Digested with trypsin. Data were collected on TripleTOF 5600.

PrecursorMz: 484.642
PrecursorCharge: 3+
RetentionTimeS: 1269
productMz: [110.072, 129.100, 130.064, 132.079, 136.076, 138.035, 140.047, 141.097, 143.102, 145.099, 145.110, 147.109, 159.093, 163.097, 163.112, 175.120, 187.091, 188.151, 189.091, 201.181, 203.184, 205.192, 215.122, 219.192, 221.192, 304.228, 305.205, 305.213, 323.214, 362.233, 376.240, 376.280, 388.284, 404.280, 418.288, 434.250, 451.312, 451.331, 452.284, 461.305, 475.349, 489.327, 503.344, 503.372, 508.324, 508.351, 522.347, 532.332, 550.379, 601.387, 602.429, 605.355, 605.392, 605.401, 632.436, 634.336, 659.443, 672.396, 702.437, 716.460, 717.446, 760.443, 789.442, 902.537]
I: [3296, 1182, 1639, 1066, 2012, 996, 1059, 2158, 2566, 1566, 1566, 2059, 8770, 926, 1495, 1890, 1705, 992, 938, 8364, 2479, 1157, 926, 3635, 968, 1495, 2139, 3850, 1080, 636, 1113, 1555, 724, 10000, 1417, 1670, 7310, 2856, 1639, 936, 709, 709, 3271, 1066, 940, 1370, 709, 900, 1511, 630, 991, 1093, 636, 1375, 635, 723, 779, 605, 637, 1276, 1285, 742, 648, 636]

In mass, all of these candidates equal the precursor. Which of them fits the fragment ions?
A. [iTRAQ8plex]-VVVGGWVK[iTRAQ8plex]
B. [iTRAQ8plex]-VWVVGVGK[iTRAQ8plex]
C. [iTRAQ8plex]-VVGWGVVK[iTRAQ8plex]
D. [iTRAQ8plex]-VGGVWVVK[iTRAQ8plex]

Candidate A, [iTRAQ8plex]-VVVGGWVK[iTRAQ8plex]. Ion matches (b and y): 8 for A, 2 for B, 5 for C and 5 for D.

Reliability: very high
Assigned peaks:
451.312: y1 +K[iTRAQ8plex]
550.379: y2 +V
404.280: b1 +[iTRAQ8plex]-V
503.344: b2 +V
602.429: b3 +V
659.443: b4 +G
716.460: b5 +G
902.537: b6 +W
376.280: a1
475.349: a2
159.093: Imm-W
305.213: cleaved tag